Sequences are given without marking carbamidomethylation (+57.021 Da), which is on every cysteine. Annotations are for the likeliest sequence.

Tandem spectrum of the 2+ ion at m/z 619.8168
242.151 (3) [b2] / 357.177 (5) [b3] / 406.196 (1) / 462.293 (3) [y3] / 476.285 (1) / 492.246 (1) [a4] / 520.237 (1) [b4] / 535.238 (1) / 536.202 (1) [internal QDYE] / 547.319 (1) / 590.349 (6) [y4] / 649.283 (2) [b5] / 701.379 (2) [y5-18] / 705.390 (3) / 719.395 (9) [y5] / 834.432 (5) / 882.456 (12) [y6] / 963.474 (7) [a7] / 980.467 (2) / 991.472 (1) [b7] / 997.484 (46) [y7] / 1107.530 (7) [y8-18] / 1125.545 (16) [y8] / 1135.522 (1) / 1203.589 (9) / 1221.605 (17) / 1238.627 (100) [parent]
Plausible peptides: {"LQDYEQK[hydroxyisobutyryl]TK": "high"}
Modifications: hydroxyisobutyrylation on K7 | Molecular formula: C54H87N13O20 | Calculated mass: 1237.6190 Da | Matched intensity: 85% | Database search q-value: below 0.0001 | Protein match: Ezrin (Ezr, P26040) | Location: 351-359 | Neutral mass: 1237.619 Da

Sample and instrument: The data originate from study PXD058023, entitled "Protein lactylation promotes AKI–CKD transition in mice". In terms of species, the sample is from Mus musculus. The digestion used trypsin. Instrument = timsTOF Pro. Fragments with a clear isotope pattern were recalculated as singly charged ions.